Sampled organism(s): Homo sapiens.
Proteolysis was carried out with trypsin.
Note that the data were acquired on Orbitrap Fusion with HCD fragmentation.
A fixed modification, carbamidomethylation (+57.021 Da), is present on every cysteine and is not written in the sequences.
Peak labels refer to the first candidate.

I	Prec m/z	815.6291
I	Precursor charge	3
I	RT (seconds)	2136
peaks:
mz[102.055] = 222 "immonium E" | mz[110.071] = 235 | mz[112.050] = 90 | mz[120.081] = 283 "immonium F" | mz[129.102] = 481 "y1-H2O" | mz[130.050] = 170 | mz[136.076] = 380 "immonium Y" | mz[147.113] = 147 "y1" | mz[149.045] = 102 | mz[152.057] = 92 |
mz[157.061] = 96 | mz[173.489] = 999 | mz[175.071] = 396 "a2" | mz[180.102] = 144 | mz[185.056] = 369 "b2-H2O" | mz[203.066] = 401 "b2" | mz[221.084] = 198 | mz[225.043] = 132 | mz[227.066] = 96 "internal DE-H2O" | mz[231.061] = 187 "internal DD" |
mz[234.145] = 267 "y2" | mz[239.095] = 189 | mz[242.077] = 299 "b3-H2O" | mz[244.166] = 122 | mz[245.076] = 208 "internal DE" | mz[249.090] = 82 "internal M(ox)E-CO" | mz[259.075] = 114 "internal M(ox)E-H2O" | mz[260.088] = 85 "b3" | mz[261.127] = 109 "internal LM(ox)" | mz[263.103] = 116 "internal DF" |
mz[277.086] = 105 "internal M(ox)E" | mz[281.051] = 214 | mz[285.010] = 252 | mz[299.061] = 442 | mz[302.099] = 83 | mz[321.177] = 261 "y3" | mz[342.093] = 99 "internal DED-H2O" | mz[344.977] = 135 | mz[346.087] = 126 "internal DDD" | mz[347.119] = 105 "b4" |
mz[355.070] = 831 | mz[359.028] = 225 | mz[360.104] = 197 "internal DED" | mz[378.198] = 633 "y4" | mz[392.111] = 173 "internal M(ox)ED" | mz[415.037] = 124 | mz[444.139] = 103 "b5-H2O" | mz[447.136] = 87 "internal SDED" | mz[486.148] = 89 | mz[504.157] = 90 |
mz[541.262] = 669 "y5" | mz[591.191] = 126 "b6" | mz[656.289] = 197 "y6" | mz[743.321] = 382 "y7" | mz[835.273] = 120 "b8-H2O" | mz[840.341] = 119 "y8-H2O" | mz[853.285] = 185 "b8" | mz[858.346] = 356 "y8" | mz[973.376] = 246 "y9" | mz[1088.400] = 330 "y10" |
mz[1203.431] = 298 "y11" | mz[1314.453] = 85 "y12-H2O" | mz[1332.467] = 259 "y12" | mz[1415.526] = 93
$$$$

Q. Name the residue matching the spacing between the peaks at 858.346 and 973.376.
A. The peaks are 115.030 apart, matching aspartate (D) with residue mass 115.027.

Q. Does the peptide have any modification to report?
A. Yes, the peptide carries oxidation on M10.

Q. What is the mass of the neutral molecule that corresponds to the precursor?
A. Computed: 2443.865 Da. Method: (m/z − 1.00728) × 3.

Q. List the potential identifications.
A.
- DSGSDEDFLM(ox)EDDDDSDYGSSK (secure)

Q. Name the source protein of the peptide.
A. Nuclear ubiquitous casein and cyclin-dependent kinase substrate 1 (NUCKS1, Q9H1E3), residues 129 to 150.

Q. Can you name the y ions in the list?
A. y1, y2, y3, y4, y5, y6, y7, y8, y9, y10, y11 and y12.

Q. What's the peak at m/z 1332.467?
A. Identity of m/z 1332.467: y12 - the last 12 residues (EDDDDSDYGSSK), charge 1+.

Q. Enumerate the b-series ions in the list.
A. b2, b3, b4, b6 and b8.